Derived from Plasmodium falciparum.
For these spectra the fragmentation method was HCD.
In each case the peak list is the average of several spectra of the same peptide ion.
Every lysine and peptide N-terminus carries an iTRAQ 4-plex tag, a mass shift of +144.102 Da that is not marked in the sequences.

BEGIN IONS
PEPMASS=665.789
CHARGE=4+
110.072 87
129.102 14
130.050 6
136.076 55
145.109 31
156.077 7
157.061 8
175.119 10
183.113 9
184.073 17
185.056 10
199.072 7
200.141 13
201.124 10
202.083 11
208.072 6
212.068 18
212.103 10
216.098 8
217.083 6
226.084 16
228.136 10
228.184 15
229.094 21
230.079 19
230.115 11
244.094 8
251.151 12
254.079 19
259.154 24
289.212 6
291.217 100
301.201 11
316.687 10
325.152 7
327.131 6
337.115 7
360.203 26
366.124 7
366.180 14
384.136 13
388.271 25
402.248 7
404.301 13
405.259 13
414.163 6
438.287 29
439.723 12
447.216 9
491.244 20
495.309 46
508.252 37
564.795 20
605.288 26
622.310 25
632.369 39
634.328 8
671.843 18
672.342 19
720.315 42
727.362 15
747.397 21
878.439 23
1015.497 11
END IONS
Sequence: NTMNDSS[+79.9663]DTQVDIHMDHGFK
Match probability: 50%
Close rivals: NTMNDS[+79.9663]SDTQVDIHMDHGFK (25%); NTMNDSSDT[+79.9663]QVDIHMDHGFK (20%)
Same sequence; the site is what is uncertain.
Peak labels (top candidate):
  291.217 y1
  438.287 y2
  495.309 y3
  632.369 y4
  316.687 y4^2
  747.397 y5
  878.439 y6
  439.723 y6^2
  1015.497 y7
  508.252 y7^2
  564.795 y8^2
  622.310 y9^2
  671.843 y10^2
  259.154 b1
  360.203 b2
  491.244 b3
  605.288 b4
  720.315 b5
  727.362 y11-NH3^2
  199.072 int(DT-H2O)
  200.141 int(QV-CO)
  202.083 int(ND-CO)
  212.103 int(TQ-H2O)
  217.083 int(DT)
  228.136 int(QV)
  230.079 int(ND)
  230.115 int(TQ)
  251.151 int(IH)
  366.180 int(DIH)
  384.136 int(HMD)
  110.072 imm. H
  145.109 cleaved tag
  672.342 y10^2+i